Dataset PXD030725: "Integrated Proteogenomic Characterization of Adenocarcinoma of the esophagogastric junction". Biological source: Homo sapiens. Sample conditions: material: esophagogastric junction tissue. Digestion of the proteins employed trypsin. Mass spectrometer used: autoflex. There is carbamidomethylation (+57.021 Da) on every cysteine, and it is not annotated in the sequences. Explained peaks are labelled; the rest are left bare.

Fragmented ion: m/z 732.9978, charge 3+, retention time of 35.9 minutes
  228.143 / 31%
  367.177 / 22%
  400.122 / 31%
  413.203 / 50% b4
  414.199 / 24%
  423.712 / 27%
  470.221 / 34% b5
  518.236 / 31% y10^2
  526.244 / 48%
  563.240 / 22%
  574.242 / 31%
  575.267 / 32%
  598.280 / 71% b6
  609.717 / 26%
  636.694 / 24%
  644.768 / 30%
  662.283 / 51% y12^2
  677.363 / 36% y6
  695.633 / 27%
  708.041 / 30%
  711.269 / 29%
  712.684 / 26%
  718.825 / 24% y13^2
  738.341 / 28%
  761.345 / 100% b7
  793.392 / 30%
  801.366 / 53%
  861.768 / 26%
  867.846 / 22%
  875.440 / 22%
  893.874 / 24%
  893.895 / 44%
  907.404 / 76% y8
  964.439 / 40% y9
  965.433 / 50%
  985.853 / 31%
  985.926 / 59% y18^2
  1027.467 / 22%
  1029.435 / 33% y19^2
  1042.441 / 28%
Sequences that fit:
* [Delta:H(2)C(2)]-LSDAGQYLCQAGDDSNSNKK 0.90
Explained intensity: 42%
Bond coverage: 11 of 19
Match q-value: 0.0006
Protein match: Polymeric immunoglobulin receptor (PIGR, P01833)
Residues: 212-231
Taxon: Homo sapiens
Stretches of unproven order: D3-A4, C9-Q10, S15-K20